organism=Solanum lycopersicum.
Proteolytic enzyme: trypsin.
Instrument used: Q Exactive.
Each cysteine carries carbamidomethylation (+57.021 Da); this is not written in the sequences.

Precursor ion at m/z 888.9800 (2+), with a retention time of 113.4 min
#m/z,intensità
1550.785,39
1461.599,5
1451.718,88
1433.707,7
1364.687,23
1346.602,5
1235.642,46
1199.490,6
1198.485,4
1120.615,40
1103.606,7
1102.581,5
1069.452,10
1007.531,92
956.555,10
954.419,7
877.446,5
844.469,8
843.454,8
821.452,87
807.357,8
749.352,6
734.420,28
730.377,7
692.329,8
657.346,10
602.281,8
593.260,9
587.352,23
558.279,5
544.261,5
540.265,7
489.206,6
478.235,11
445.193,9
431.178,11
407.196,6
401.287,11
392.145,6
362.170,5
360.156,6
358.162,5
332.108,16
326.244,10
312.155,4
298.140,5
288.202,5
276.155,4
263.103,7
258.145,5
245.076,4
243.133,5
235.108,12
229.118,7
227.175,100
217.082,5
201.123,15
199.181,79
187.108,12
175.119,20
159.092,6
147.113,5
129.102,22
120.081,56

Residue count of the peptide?
15 residues.

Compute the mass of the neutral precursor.
1775.945 Da, from (m/z − 1.00728) × 2.

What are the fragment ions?
227.18 = b2, 1007.53 = y8, 1451.72 = y12, 821.45 = y7, 199.18 = a2, 120.08 = imm F, 1235.64 = y10, 1120.62 = y9, 1550.79 = y13, 734.42 = y6, 1364.69 = y11, 587.35 = y5, 175.12 = y1, 332.11 = int. SED, 201.12 = int. DL-CO, 187.11 = int. VS, 235.11 = int. SF, 401.29 = y3, 431.18 = int. VSED, 326.24 = b3, 657.35 = b6, 445.19 = int. SEDL, 229.12 = int. DL, 1433.71 = y12-H2O, 159.09 = imm W, 288.20 = y2, 217.08 = int. SE, 243.13 = int. EL, 358.16 = int. EDL, 245.08 = int. ED

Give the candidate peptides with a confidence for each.
LLVSEDLWSFGELLR
Estimated probability: 0.99

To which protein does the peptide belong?
Phosphoenolpyruvate carboxylase (A0A3Q7IBX1), residues 841 to 855; the same sequence is also encoded elsewhere (other genes: 1).